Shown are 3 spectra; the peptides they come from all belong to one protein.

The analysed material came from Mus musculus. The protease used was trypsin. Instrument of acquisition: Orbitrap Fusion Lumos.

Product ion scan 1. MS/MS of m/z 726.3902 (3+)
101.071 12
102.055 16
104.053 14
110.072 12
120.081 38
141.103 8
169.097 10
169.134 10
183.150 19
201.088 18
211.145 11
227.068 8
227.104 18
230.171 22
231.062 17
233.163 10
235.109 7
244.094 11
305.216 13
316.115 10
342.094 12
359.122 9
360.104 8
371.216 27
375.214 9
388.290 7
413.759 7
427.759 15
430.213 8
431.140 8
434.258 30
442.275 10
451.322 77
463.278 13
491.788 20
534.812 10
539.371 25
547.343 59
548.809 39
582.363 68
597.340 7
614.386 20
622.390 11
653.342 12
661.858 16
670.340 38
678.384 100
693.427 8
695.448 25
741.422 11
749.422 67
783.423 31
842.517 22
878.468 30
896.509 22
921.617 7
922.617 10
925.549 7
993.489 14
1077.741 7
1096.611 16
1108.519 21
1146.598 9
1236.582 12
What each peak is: y1 +K(+304.21) (451.32) | y2 +M (582.36) | y3 +L (695.45) | y4 +F (842.52) | b1 +(+304.21)-E (434.26) | b2 +I (547.34) | b3 +M (678.38) | b4 +A (749.42) | b5 +E (878.47) | b6 +D (993.49) | b7 +D (1108.52) | b8 +Q (1236.58) | int. AE (201.09) | int. DD (231.06) | int. DQ (244.09) | int. AED (316.12) | int. EDD-H2O (342.09) | int. DDQ (359.12) | int. EDD (360.10) | int. AEDD (431.14) | immonium Q (101.07) | immonium E (102.06) | immonium M (104.05) | immonium F (120.08) | intact tag (305.22)
Top candidate: (+304.21)-EIMAEDDQVFLMK(+304.21) (99%)

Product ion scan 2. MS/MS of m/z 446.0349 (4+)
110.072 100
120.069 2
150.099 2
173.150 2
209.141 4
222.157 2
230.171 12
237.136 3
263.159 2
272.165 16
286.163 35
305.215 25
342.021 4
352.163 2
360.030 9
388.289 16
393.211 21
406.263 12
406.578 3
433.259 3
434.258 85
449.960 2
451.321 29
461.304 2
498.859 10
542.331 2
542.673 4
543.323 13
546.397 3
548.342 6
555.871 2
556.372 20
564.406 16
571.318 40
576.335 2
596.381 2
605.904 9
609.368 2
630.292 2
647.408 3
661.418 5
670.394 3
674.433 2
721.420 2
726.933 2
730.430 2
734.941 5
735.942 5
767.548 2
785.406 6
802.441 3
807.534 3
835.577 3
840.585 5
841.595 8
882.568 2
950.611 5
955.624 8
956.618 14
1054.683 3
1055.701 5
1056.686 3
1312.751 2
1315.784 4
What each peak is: y1 +K(+304.21) (451.32) | y2 +L (564.41) | y3++ +K(+304.21) (498.86) | y4++ +D (556.37) | y5++ +V (605.90) | y6++ +H (674.43) | y6+++ (449.96) | b1 +(+304.21)-E (434.26) | b2 +H (571.32) | b2++ (286.16) | b4++ +VD (393.21) | b5++ +K(+304.21) (609.37) | b5+++ (406.58) | y2-H2O (546.40) | a1 (406.26) | a2 (543.32) | int. HV-CO (209.14) | int. HV (237.14) | int. HVD (352.16) | int. DK(+304.21) (548.34) | int. VDK(+304.21) (647.41) | int. DK(+304.21)L (661.42) | immonium H (110.07) | intact tag (305.22)
Top candidate: (+304.21)-EHVDK(+304.21)LK(+304.21) (99%)

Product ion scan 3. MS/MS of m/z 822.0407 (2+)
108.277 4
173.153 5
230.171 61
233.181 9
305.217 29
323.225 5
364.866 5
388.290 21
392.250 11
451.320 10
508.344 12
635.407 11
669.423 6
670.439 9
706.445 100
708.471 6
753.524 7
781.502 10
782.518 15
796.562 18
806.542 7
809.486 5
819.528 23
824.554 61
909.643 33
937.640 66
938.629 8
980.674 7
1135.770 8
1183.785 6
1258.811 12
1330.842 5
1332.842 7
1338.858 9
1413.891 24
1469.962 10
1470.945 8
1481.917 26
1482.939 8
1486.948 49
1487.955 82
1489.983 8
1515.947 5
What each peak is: y1 +K(+304.21) (451.32) | y2 +G (508.34) | y4 +PT (706.45) | y5 +L (819.53) | b1 +(+304.21)-S (392.25) | b2 +K(+304.21) (824.55) | b3 +L (937.64) | b2-H2O (806.54) | a2 (796.56) | a3 (909.64) | intact tag (305.22)
Top candidate: (+304.21)-SK(+304.21)LPTGK(+304.21) (95%)

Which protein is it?
Cytoplasmic dynein 1 light intermediate chain 1 (Dync1li1, Q8R1Q8).

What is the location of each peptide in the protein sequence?
SKLPTGK (62-68), EHVDKLK (171-177), EIMAEDDQVFLMK (366-378).

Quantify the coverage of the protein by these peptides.
Sequence coverage is 5% (27 of 523 residues).